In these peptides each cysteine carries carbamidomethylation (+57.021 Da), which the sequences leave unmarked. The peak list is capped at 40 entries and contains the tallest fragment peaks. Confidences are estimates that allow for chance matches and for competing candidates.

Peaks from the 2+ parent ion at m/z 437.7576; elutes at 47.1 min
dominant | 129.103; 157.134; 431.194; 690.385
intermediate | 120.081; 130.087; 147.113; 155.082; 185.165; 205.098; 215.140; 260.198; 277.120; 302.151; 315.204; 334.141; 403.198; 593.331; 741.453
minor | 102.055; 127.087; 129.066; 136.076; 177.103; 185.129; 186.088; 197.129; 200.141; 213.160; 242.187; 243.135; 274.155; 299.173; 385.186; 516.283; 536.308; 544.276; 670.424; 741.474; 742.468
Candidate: AIPGFEIK
Est. probability: 99%
Modifications: none
Precursor error: +5.3 ppm
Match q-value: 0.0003
Residues the ladder does not order: A1-I2, F5-E6
Assigned peaks: 157.134 a2 | 431.194 internal-PGFE | 129.103 y1-H2O | 690.385 y6 | 593.331 y5 | 147.113 y1 | 120.081 Imm-F | 302.151 internal-PGF | 260.198 y2 | 334.141 internal-GFE | 130.087 y1-NH3 | 185.129 b2 | 536.308 y4 | 544.276 internal-PGFEI | 102.055 Imm-E | 242.187 y2-H2O

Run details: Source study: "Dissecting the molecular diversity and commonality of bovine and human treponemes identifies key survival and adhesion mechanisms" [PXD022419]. The sample: material: cell pellet. Digestion: trypsin. Mass spectrometer: Q Exactive.